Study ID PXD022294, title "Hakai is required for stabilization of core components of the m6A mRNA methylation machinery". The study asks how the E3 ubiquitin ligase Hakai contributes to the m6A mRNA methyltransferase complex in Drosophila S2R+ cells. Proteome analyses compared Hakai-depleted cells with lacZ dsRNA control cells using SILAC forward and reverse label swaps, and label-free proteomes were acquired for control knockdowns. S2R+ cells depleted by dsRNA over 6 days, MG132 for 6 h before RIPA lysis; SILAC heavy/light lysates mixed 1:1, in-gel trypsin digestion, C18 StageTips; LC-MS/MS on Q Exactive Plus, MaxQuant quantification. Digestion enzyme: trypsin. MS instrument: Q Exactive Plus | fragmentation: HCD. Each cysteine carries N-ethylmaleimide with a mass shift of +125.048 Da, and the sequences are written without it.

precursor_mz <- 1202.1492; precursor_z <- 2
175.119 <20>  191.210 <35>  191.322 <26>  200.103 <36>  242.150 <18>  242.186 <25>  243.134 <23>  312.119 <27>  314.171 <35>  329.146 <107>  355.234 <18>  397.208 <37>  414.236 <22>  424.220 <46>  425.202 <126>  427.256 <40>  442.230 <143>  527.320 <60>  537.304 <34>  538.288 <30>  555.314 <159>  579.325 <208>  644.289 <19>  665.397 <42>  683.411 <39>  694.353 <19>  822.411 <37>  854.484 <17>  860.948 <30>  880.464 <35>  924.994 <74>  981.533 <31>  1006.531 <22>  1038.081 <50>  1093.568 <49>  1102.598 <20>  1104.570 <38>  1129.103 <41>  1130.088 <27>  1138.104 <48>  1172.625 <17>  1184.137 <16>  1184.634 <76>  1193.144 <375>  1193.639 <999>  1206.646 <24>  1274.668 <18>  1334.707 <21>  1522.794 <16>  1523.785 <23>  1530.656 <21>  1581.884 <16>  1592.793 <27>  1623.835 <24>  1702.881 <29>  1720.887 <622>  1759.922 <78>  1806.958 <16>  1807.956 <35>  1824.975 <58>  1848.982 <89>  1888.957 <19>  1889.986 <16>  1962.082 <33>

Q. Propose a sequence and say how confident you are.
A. QAELLKPTSTQISAIQDFREK (99%)

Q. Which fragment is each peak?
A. b(2) at 200.10 | int(QI) at 242.15 | int(LK) at 242.19 | int(EL) at 243.13 | b(3)-NH3 at 312.12 | int(AEL) at 314.17 | b(3) at 329.15 | a(4) at 414.24 | b(4)-H2O at 424.22 | b(4)-NH3 at 425.20 | int(AELL) at 427.26 | b(4) at 442.23 | a(5) at 527.32 | b(5)-H2O at 537.30 | b(5)-NH3 at 538.29 | b(5) at 555.31 | y(4) at 579.33 | b(6)-H2O at 665.40 | b(6) at 683.41 | y(5) at 694.35 | y(6) at 822.41 | y(15)(2+) at 860.95 | y(16)(2+) at 924.99 | y(17)(2+) at 981.53 | y(8) at 1006.53 | y(18)(2+) at 1038.08 | y(9) at 1093.57 | y(19)(2+) at 1102.60 | b(20)(2+) at 1129.10 | precursor-H2O(2+) at 1193.14 | precursor-NH3(2+) at 1193.64 | y(10) at 1206.65 | y(11) at 1334.71 | y(13) at 1522.79 | y(13) iso1 at 1523.79 | b(15) at 1581.88 | y(14) at 1623.84 | y(15)-H2O at 1702.88 | y(15) at 1720.89 | b(17)-H2O at 1806.96 | b(17)-NH3 at 1807.96 | b(17) at 1824.98 | y(16) at 1848.98 | y(17) at 1962.08

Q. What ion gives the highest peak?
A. The ion observed at m/z 1193.639 is precursor-NH3(2+). It represents the whole peptide after loss of ammonia.

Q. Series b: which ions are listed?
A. b2, b3, b4, b5, b6, b15, b17 and b20.

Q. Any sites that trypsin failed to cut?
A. The peptide has 1, after R19.